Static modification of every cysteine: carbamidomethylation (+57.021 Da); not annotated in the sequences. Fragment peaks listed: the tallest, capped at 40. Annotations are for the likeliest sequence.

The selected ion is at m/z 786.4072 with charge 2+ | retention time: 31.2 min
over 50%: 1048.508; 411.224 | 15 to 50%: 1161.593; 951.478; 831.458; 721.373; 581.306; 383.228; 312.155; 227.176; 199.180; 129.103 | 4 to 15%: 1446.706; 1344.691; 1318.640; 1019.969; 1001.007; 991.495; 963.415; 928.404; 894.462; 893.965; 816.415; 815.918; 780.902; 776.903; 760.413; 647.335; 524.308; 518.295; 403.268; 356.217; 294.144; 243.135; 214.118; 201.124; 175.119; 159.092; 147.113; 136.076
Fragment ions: {"147.113": "y1 +K", "403.268": "y3 +QK", "518.295": "y4 +D", "647.335": "y5 +E", "760.413": "y6 +L", "831.458": "y7 +A", "991.495": "y8 +C", "1048.508": "y9 +G", "1161.593": "y10 +I", "581.306": "y10^2+", "312.155": "b3 +(pyro)-QSI", "411.224": "b4 +V", "524.308": "b5 +I", "129.103": "y1-18", "294.144": "b3-18", "383.228": "a4", "201.124": "int. SI", "243.135": "int. LE"}
Candidates, best first:
1. (pyro)-QSIVIGCALEDQKK	almost certain, 99%
Modifications: cyclisation to pyroglutamate on the N-terminus
Elemental formula: C67H114N18O23S
Theoretical neutral mass: 1570.8025 Da
Precursor error: -1.7 ppm
Intensity explained: 63%

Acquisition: The sample analysed here came from Homo sapiens. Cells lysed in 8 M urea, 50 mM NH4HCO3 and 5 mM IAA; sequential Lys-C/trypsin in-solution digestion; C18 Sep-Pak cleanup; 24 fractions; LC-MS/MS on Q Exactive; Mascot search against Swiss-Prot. Sample details: run type: fraction series; strain: Hep3B; material: cells; health: hepatocellular carcinoma; method: Q Exactive, data-dependent LC-MS/MS; fraction: fraction 4. Fragmentation: HCD.